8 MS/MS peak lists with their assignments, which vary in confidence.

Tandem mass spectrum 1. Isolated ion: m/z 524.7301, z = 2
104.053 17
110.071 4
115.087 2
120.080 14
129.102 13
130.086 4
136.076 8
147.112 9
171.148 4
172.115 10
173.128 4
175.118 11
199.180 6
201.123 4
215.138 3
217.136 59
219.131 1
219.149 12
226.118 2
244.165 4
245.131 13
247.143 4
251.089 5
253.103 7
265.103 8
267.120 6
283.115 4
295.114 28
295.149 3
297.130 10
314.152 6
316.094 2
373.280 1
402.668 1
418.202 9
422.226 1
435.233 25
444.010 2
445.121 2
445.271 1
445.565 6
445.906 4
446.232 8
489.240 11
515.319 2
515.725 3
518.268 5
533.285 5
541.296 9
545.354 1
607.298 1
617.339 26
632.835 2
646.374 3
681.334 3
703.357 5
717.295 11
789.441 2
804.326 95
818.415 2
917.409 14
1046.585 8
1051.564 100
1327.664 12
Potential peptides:
* MIM[+15.9949]SFEM[+15.9949]K - 0.70
* MISM[+15.9949]FEM[+15.9949]K - 0.20
Observed mass: 1047.446 Da
Marked peaks, assuming the first:
104.053 17 immonium M
110.071 4 unassigned
115.087 2 unassigned
120.080 14 immonium F
129.102 13 y_1-H2O
130.086 4 y_1-NH3
136.076 8 unassigned
147.112 9 y_1
171.148 4 unassigned
172.115 10 unassigned
173.128 4 unassigned
175.118 11 unassigned
199.180 6 unassigned
201.123 4 unassigned
215.138 3 unassigned
217.136 59 a_2
219.131 1 unassigned
219.149 12 unassigned
226.118 2 unassigned
244.165 4 unassigned
245.131 13 b_2
247.143 4 unassigned
251.089 5 unassigned
253.103 7 unassigned
265.103 8 unassigned
267.120 6 unassigned
283.115 4 unassigned
295.114 28 unassigned
295.149 3 unassigned
297.130 10 unassigned
314.152 6 unassigned
316.094 2 unassigned
373.280 1 unassigned
402.668 1 y_6++
418.202 9 unassigned
422.226 1 unassigned
435.233 25 unassigned
444.010 2 unassigned
445.121 2 unassigned
445.271 1 unassigned
445.565 6 unassigned
445.906 4 unassigned
446.232 8 unassigned
489.240 11 unassigned
515.319 2 unassigned
515.725 3 precursor-H2O++
518.268 5 unassigned
533.285 5 unassigned
541.296 9 unassigned
545.354 1 unassigned
607.298 1 unassigned
617.339 26 unassigned
632.835 2 unassigned
646.374 3 unassigned
681.334 3 unassigned
703.357 5 unassigned
717.295 11 unassigned
789.441 2 unassigned
804.326 95 y_6
818.415 2 unassigned
917.409 14 y_7
1046.585 8 unassigned
1051.564 100 unassigned
1327.664 12 unassigned

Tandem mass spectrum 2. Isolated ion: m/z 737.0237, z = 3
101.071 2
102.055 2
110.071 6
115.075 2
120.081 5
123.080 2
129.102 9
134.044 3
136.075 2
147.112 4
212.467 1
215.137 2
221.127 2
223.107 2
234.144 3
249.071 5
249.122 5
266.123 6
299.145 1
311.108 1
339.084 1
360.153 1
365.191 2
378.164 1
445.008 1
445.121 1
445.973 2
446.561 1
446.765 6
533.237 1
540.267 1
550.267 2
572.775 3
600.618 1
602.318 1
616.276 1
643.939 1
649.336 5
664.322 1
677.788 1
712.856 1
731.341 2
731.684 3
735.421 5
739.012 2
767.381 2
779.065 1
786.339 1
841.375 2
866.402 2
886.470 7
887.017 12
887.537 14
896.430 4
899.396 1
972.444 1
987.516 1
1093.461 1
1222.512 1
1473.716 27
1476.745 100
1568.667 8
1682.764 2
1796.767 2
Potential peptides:
* GAHVNAVNQNGC[+57.0215]TPLHYAASK - 0.90
Error: -0.1 ppm
Backbone bonds with an ion: 8 of 20
Protein: 26S proteasome non-ATPase regulatory subunit 10 (Psmd10, Q9Z2X2)
Observed mass: 2208.049 Da
Marked peaks:
101.071 2 a_2
102.055 2 unassigned
110.071 6 immonium H
115.075 2 unassigned
120.081 5 unassigned
123.080 2 unassigned
129.102 9 y_1-H2O
134.044 3 unassigned
136.075 2 immonium Y
147.112 4 y_1
212.467 1 unassigned
215.137 2 unassigned
221.127 2 unassigned
223.107 2 unassigned
234.144 3 y_2
249.071 5 unassigned
249.122 5 unassigned
266.123 6 b_3
299.145 1 unassigned
311.108 1 unassigned
339.084 1 unassigned
360.153 1 unassigned
365.191 2 b_4
378.164 1 unassigned
445.008 1 unassigned
445.121 1 unassigned
445.973 2 unassigned
446.561 1 unassigned
446.765 6 unassigned
533.237 1 b_6-NH3
540.267 1 unassigned
550.267 2 b_6
572.775 3 unassigned
600.618 1 unassigned
602.318 1 unassigned
616.276 1 unassigned
643.939 1 unassigned
649.336 5 b_7
664.322 1 unassigned
677.788 1 unassigned
712.856 1 unassigned
731.341 2 precursor-NH3+++
731.684 3 unassigned
735.421 5 unassigned
739.012 2 unassigned
767.381 2 unassigned
779.065 1 unassigned
786.339 1 unassigned
841.375 2 unassigned
866.402 2 unassigned
886.470 7 y_8
887.017 12 unassigned
887.537 14 unassigned
896.430 4 unassigned
899.396 1 unassigned
972.444 1 unassigned
987.516 1 y_9
1093.461 1 unassigned
1222.512 1 unassigned
1473.716 27 unassigned
1476.745 100 unassigned
1568.667 8 unassigned
1682.764 2 unassigned
1796.767 2 unassigned

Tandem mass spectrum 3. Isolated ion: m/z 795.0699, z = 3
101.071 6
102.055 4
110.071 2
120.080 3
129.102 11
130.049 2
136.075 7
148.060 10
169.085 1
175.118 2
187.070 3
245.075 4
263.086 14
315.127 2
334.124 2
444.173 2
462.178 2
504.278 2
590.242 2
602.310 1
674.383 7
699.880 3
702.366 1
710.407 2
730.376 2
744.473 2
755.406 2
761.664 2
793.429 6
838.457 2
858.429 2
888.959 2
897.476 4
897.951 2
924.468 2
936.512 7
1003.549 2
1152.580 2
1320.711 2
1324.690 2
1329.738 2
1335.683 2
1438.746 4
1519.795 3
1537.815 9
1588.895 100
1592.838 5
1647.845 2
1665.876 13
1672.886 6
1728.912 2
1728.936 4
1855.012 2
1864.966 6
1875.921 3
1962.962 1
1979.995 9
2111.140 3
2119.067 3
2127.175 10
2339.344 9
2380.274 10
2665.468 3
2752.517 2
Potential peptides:
* PTERVQPKNSSSFLNFGFGNR as its M+1 isotope - 0.25
Observed mass: 2382.188 Da (M+1 peak)
Marked peaks:
101.071 6 immonium Q
102.055 4 immonium E
110.071 2 unassigned
120.080 3 immonium F
129.102 11 unassigned
130.049 2 unassigned
136.075 7 unassigned
148.060 10 unassigned
169.085 1 unassigned
175.118 2 y_1
187.070 3 unassigned
245.075 4 unassigned
263.086 14 unassigned
315.127 2 unassigned
334.124 2 unassigned
444.173 2 unassigned
462.178 2 unassigned
504.278 2 unassigned
590.242 2 unassigned
602.310 1 unassigned
674.383 7 unassigned
699.880 3 unassigned
702.366 1 unassigned
710.407 2 unassigned
730.376 2 unassigned
744.473 2 unassigned
755.406 2 unassigned
761.664 2 unassigned
793.429 6 unassigned
838.457 2 unassigned
858.429 2 unassigned
888.959 2 unassigned
897.476 4 unassigned
897.951 2 unassigned
924.468 2 y_8
936.512 7 b_8
1003.549 2 unassigned
1152.580 2 unassigned
1320.711 2 unassigned
1324.690 2 unassigned
1329.738 2 unassigned
1335.683 2 unassigned
1438.746 4 unassigned
1519.795 3 unassigned
1537.815 9 unassigned
1588.895 100 unassigned
1592.838 5 unassigned
1647.845 2 unassigned
1665.876 13 unassigned
1672.886 6 unassigned
1728.912 2 unassigned
1728.936 4 unassigned
1855.012 2 unassigned
1864.966 6 unassigned
1875.921 3 unassigned
1962.962 1 unassigned
1979.995 9 unassigned
2111.140 3 unassigned
2119.067 3 unassigned
2127.175 10 unassigned
2339.344 9 unassigned
2380.274 10 unassigned
2665.468 3 unassigned
2752.517 2 unassigned

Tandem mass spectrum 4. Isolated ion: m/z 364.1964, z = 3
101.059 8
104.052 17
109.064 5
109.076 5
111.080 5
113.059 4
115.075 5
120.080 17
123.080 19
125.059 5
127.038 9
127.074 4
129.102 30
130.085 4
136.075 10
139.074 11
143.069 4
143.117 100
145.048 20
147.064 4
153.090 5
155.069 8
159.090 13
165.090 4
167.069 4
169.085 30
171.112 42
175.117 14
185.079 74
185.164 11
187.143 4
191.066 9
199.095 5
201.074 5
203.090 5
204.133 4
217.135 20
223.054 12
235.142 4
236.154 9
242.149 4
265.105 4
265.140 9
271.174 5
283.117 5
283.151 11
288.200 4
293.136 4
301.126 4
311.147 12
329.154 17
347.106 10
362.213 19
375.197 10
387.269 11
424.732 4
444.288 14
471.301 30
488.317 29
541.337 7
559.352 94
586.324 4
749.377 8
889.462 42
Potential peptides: unknown
Observed mass: 1089.567 Da

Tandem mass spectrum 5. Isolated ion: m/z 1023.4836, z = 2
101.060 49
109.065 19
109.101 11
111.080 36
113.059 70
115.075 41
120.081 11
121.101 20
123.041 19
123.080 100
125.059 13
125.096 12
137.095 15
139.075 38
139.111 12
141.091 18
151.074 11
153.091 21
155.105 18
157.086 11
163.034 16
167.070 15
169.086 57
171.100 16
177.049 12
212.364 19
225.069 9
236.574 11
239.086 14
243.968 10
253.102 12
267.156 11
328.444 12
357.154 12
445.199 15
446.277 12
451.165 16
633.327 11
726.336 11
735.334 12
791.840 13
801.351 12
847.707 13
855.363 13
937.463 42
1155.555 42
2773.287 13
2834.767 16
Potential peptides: no reliable match
Observed mass: 2044.953 Da

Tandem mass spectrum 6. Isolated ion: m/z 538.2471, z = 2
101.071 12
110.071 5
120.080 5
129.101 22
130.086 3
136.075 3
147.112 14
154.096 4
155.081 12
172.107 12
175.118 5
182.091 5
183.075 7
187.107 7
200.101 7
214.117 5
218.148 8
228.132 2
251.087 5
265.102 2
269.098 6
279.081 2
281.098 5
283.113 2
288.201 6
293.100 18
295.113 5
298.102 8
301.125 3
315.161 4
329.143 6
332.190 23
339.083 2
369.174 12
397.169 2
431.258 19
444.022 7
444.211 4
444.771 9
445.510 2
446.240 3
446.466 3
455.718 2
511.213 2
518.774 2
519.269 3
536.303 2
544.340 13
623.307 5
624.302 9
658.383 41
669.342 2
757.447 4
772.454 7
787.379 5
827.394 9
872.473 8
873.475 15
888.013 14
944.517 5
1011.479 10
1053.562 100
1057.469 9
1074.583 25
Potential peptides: no reliable match
Observed mass: 1074.480 Da

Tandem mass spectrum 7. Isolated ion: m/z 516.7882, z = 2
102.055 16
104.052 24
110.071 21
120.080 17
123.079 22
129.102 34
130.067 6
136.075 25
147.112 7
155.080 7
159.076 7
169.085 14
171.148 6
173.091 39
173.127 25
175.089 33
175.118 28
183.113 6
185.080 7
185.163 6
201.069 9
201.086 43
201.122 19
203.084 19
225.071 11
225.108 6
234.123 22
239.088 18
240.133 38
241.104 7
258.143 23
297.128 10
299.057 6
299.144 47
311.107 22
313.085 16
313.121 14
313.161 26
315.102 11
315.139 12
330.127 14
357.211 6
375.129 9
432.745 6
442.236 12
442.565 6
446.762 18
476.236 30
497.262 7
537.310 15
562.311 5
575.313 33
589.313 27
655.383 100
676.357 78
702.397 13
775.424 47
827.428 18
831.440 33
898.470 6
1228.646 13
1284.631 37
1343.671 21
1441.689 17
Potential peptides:
* GTVVTGTLER - 0.90
Error: +0.7 ppm
Backbone bonds with an ion: 5 of 9
Observed mass: 1031.562 Da
Marked peaks:
102.055 16 immonium E
104.052 24 unassigned
110.071 21 unassigned
120.080 17 unassigned
123.079 22 unassigned
129.102 34 unassigned
130.067 6 unassigned
136.075 25 unassigned
147.112 7 unassigned
155.080 7 unassigned
159.076 7 b_2
169.085 14 unassigned
171.148 6 unassigned
173.091 39 unassigned
173.127 25 unassigned
175.089 33 unassigned
175.118 28 y_1
183.113 6 unassigned
185.080 7 unassigned
185.163 6 unassigned
201.069 9 unassigned
201.086 43 unassigned
201.122 19 unassigned
203.084 19 unassigned
225.071 11 unassigned
225.108 6 unassigned
234.123 22 unassigned
239.088 18 unassigned
240.133 38 b_3-H2O
241.104 7 unassigned
258.143 23 b_3
297.128 10 unassigned
299.057 6 unassigned
299.144 47 unassigned
311.107 22 unassigned
313.085 16 unassigned
313.121 14 unassigned
313.161 26 unassigned
315.102 11 unassigned
315.139 12 unassigned
330.127 14 unassigned
357.211 6 b_4
375.129 9 unassigned
432.745 6 unassigned
442.236 12 unassigned
442.565 6 unassigned
446.762 18 unassigned
476.236 30 unassigned
497.262 7 unassigned
537.310 15 unassigned
562.311 5 unassigned
575.313 33 y_5
589.313 27 unassigned
655.383 100 unassigned
676.357 78 y_6
702.397 13 unassigned
775.424 47 y_7
827.428 18 unassigned
831.440 33 unassigned
898.470 6 unassigned
1228.646 13 unassigned
1284.631 37 unassigned
1343.671 21 unassigned
1441.689 17 unassigned

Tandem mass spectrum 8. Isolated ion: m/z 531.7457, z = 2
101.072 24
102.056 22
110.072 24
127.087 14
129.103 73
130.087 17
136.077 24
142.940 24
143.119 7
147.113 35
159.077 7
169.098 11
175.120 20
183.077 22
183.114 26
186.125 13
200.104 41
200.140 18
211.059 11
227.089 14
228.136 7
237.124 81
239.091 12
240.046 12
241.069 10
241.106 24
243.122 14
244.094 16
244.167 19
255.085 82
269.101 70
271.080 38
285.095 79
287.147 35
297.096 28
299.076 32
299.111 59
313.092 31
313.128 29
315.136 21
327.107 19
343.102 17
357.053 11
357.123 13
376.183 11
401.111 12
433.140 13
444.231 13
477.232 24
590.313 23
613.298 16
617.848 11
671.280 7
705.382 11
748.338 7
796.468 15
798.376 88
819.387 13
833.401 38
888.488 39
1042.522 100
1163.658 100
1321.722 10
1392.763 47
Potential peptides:
* TYGQSTYSR - 0.55
Observed mass: 1061.477 Da
Marked peaks:
101.072 24 immonium Q
102.056 22 unassigned
110.072 24 unassigned
127.087 14 unassigned
129.103 73 unassigned
130.087 17 unassigned
136.077 24 immonium Y
142.940 24 unassigned
143.119 7 unassigned
147.113 35 unassigned
159.077 7 unassigned
169.098 11 unassigned
175.120 20 y_1
183.077 22 unassigned
183.114 26 unassigned
186.125 13 unassigned
200.104 41 unassigned
200.140 18 unassigned
211.059 11 unassigned
227.089 14 unassigned
228.136 7 unassigned
237.124 81 a_2
239.091 12 unassigned
240.046 12 unassigned
241.069 10 unassigned
241.106 24 unassigned
243.122 14 unassigned
244.094 16 unassigned
244.167 19 unassigned
255.085 82 unassigned
269.101 70 unassigned
271.080 38 unassigned
285.095 79 unassigned
287.147 35 unassigned
297.096 28 unassigned
299.076 32 unassigned
299.111 59 unassigned
313.092 31 unassigned
313.128 29 unassigned
315.136 21 unassigned
327.107 19 unassigned
343.102 17 unassigned
357.053 11 unassigned
357.123 13 unassigned
376.183 11 unassigned
401.111 12 unassigned
433.140 13 unassigned
444.231 13 unassigned
477.232 24 unassigned
590.313 23 unassigned
613.298 16 y_5
617.848 11 unassigned
671.280 7 unassigned
705.382 11 unassigned
748.338 7 unassigned
796.468 15 unassigned
798.376 88 y_7
819.387 13 unassigned
833.401 38 unassigned
888.488 39 unassigned
1042.522 100 unassigned
1163.658 100 unassigned
1321.722 10 unassigned
1392.763 47 unassigned

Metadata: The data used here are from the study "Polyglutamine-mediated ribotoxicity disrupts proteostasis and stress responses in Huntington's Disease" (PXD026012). Organisms in this study: Homo sapiens and Mus musculus. The peptides result from digestion with trypsin. The peak lists were processed by MaxQuant, which moves fragments of known charge to their 1+ m/z.